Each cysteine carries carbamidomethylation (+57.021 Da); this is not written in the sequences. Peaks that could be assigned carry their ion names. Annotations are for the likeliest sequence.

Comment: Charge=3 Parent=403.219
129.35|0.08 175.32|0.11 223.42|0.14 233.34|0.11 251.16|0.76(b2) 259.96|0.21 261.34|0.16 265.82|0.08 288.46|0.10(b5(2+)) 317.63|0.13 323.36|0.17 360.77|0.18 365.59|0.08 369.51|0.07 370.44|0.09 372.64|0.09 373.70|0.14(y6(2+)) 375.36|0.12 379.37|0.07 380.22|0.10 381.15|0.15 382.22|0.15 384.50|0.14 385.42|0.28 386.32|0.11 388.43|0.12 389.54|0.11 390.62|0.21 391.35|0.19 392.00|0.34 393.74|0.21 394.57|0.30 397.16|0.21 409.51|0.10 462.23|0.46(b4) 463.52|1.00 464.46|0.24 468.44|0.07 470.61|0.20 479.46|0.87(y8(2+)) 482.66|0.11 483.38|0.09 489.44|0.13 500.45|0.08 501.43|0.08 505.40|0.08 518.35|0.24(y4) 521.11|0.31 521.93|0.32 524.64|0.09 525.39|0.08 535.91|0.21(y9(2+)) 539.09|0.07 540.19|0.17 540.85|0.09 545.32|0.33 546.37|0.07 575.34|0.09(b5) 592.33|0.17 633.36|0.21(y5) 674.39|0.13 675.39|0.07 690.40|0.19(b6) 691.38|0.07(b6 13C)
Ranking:
* HLPNLDEKNK - 0.99
PTMs: none
Theoretical neutral mass: 1206.6357 Da
Bond coverage: 5 of 9
Stretches of unproven order: P3-N4, E7-K10

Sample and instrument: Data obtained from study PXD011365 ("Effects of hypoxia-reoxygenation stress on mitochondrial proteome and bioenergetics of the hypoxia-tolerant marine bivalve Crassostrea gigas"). Species: Magallana gigas. Conditions of this sample: material: gill mitochondria; extract: phosphoprotein-enriched mitochondrial proteins. The peptides result from digestion with trypsin. MS2 resolution: low (0.5 m/z tolerance).